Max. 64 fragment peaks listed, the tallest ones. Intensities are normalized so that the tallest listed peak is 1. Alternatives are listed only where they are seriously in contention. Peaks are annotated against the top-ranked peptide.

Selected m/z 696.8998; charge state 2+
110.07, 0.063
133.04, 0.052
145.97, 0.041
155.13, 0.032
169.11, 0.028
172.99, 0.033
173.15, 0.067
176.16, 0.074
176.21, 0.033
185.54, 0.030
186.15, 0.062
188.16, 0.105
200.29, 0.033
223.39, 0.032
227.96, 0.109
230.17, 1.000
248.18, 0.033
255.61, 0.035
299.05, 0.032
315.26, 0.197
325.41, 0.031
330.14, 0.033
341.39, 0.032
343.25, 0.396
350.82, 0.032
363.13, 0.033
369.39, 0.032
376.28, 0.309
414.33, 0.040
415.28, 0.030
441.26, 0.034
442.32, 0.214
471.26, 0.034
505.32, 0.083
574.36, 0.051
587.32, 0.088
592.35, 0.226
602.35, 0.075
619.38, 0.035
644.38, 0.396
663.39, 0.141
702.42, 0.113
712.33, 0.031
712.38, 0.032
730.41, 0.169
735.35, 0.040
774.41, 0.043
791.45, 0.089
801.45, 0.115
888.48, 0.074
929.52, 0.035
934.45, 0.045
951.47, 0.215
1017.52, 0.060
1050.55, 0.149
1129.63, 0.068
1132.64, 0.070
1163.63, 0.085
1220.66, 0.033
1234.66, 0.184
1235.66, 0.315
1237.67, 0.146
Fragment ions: [(133.04, "Imm-C(cam)"), (230.17, "intact tag"), (315.26, "a_1"), (343.25, "b_1"), (376.28, "y_1"), (414.33, "a_2"), (442.32, "b_2"), (505.32, "y_2"), (574.36, "a_3"), (592.35, "y_3"), (602.35, "b_3"), (663.39, "y_4"), (702.42, "a_4"), (730.41, "b_4"), (791.45, "y_5"), (801.45, "b_5"), (888.48, "b_6"), (934.45, "y_6-NH3"), (951.47, "y_6"), (1017.52, "b_7"), (1050.55, "y_7")]
Proposed sequence: (tmt)-LVC(cam)QASEK(tmt)
Certainty: confident, 99%
Calculated monoisotopic mass: 1391.7848 Da
Precursor error: +0.2 ppm
Share of listed intensity explained: 58%
Bonds covered: 7 of 7
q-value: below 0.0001
Source protein: Histone-lysine N-methyltransferase eggless (egg, Q32KD2)
Residues: 594-601
Taxon: Drosophila melanogaster
Order not shown by the fragments: none

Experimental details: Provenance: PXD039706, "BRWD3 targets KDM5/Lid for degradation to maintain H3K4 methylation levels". Sample origin: Drosophila melanogaster. Sample conditions: material: embryos; time: 18-24 h after egg laying; extract: anti-HA immunoprecipitation; mixed conditions: BRWD3-HA IP and Oregon-R control IP, 3 replicates each. The proteins underwent trypsin digestion. Mass spectrometer: Orbitrap Fusion. Fragmentation method: HCD.